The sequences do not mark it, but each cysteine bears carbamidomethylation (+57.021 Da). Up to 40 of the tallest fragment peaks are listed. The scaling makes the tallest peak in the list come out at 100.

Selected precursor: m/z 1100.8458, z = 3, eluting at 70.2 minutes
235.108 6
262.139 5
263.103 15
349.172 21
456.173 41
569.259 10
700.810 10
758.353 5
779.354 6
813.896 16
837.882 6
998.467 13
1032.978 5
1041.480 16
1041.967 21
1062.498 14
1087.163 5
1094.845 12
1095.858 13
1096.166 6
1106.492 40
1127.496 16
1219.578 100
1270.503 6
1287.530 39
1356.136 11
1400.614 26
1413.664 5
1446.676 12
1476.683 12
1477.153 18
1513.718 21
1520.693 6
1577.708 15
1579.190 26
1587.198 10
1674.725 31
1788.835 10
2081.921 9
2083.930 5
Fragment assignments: a2 at 235.108 | y2 at 262.139 | b2 at 263.103 | y3 at 349.172 | internal PEND at 456.173 | internal PENDI at 569.259 | y11++ at 700.810 | b6 at 779.354 | y13++ at 813.896 | b14++ at 837.882 | y8 at 998.467 | y17-NH3++ at 1032.978 | y17++ at 1041.480 | y26+++ at 1062.498 | precursor-H2O+++ at 1094.845 | b9 at 1106.492 | y9 at 1127.496 | b10 at 1219.578 | y10-NH3 at 1270.503 | y10 at 1287.530 | y11 at 1400.614 | b24++ at 1476.683 | b26++ at 1577.708 | b14 at 1674.725 | y17 at 2081.921
Peptide call: DFLSCRPTEIPENDILLCESRYNESDK - 99%
PTMs: only the fixed ones
Chemical formula: C139H218N38O51S2
Intensity explained: 74%
Bond coverage: 13 of 26
Taxon: Homo sapiens
Residues the ladder does not order: L3-R6, P7-E9, P11-D14, S20-E24

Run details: Species of origin: Homo sapiens. Recorded for this sample: strain: U2OS; treatment: untreated; time: 0 h; extract: His10-SUMO-2 conjugate purification (denaturing). The peptides come from proteins digested with trypsin. Fragmented by HCD.